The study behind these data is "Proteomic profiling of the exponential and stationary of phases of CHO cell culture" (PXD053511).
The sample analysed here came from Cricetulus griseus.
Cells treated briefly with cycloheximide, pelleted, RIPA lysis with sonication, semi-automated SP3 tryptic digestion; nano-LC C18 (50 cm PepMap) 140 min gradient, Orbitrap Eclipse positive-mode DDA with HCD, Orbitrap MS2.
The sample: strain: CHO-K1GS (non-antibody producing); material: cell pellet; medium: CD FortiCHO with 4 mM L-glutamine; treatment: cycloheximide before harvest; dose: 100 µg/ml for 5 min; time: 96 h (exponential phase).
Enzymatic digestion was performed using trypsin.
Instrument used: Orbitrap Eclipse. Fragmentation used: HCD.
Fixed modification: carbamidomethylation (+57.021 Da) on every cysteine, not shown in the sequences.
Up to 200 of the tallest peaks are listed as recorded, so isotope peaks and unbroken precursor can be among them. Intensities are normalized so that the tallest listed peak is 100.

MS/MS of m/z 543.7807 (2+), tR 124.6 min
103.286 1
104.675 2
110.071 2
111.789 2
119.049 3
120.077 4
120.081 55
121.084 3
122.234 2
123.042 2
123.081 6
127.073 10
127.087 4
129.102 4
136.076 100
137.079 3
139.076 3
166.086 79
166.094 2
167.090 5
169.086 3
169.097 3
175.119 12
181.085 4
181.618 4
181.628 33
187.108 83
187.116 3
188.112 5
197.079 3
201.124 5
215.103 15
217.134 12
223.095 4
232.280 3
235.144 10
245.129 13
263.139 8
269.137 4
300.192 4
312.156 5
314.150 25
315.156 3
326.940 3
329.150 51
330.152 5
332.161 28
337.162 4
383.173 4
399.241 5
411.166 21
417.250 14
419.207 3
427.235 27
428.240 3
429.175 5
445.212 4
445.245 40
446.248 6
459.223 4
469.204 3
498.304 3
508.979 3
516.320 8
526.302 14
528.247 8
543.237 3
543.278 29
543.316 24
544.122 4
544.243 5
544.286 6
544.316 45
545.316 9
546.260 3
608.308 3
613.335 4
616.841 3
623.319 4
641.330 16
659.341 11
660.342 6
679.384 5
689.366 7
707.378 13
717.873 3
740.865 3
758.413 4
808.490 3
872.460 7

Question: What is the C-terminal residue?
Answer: F = phenylalanine.

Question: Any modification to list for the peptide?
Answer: No reportable modification.

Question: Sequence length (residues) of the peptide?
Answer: The peptide has 9 residues.

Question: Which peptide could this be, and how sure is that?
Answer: DVPFSIVYF
Chance of being right: 0.99
Other possibilities: none close

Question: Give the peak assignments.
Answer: 136.076 = Y immonium, 187.108 = a2, 166.086 = y1, 120.081 = F immonium, 329.150 = y2, 544.316 = internal-PFSIV, 445.245 = internal-PFSI, 332.161 = internal-PFS, 314.150 = internal-PFS-H2O, 641.330 = b6-H2O, 215.103 = b2, 245.129 = internal-PF, 707.378 = internal-PFSIVY, 217.134 = internal-PF-CO, 659.341 = b6, 235.144 = internal-VY-CO, 545.316 = internal-PFSIV iso1, 263.139 = internal-VY, 528.247 = b5-H2O, 872.460 = y7, 446.248 = internal-PFSI iso1, 660.342 = b6 iso1, 201.124 = internal-SI, 330.152 = y2 iso1, 188.112 = a2 iso1, 167.090 = y1 iso1, 312.156 = b3, 758.413 = b7, 300.192 = internal-SIV, 459.223 = b4, 546.260 = b5, 137.079 = Y immonium iso1, 315.156 = internal-PFS-H2O iso1, 121.084 = F immonium iso1

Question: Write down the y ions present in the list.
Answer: y1, y2 and y7.

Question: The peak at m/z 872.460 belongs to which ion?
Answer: m/z 872.460 is y7: the last 7 residues (PFSIVYF), charge 1+.